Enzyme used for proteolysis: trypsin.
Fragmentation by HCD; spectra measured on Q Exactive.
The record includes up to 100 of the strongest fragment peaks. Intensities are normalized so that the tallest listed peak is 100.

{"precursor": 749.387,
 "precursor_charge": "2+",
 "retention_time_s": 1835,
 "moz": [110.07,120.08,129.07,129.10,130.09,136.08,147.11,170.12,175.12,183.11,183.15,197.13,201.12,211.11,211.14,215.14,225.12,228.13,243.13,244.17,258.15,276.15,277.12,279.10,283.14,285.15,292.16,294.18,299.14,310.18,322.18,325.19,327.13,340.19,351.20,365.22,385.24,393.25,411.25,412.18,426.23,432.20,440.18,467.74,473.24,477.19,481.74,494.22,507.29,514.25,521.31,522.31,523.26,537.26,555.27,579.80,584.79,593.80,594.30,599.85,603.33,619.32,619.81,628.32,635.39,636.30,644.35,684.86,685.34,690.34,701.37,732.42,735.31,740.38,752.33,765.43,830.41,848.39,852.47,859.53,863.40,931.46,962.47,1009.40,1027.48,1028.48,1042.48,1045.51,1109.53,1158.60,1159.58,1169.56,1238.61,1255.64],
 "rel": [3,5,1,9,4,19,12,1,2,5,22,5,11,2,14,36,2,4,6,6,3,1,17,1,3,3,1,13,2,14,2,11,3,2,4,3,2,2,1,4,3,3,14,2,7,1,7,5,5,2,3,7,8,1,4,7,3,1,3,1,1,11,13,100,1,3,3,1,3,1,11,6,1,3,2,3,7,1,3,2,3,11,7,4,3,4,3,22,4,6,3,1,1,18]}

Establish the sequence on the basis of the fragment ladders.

With m/z 749.387 and charge 2+, the precursor has a neutral mass of 1496.759 Da.

The y series is read from the C-terminus and starts from water plus a proton (19.018):
y1 147.11: +128.09 = K
y2 294.18: +147.07 = F
y3 393.25: +99.07 = V
y4 507.29: +114.04 = N
y5 644.35: +137.06 = H
y6 701.37: +57.02 = G
y7 830.41: +129.04 = E
y8 931.46: +101.05 = T
y9 1045.51: +114.05 = N
y10 1158.60: +113.09 = L/I
y11 1255.64: +97.04 = P
Gap from the last y ion to MH+: 242.13 = tentatively E + L/I, or K + N, order unknown

The b series goes from the N-terminus, and its starting value is a proton (1.007):
b2 243.13: +242.12 = tentatively E + L/I, or K + N, order unknown
b3 340.19: +97.06 = P

Sequence with mass gaps: [gap 242.12]PLNTEGHNVFK. L stands for leucine or isoleucine, which have the same mass.

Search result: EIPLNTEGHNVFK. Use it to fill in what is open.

Gap 242.12 -> EI (242.127)
The peptide's calculated mass is 1496.762 Da.

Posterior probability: 0.99
Annotated peaks: imm. H at 110.07, imm. F at 120.08, y1-H2O at 129.10, y1-NH3 at 130.09, y1 at 147.11, int(IP-CO) at 183.15, int(IP) at 211.14, a2 at 215.14, b2-H2O at 225.12, int(LN) at 228.13, b2 at 243.13, y2 at 294.18, b3-H2O at 322.18, int(PLN) at 325.19, b3 at 340.19, y3 at 393.25, int(PLNT) at 426.23, y4 at 507.29, y9-H2O^2+ at 514.25, y9^2+ at 523.26, int(PLNTE) at 555.27, y10^2+ at 579.80, b11-H2O^2+ at 593.80, y11-H2O^2+ at 619.32, y11-NH3^2+ at 619.81, y11^2+ at 628.32, y5 at 644.35, y12^2+ at 684.86, y6 at 701.37, parent-H2O^2+ at 740.38, y7 at 830.41, y8 at 931.46, y9-NH3 at 1028.48, y9 at 1045.51, y10 at 1158.60, y11-NH3 at 1238.61, y11 at 1255.64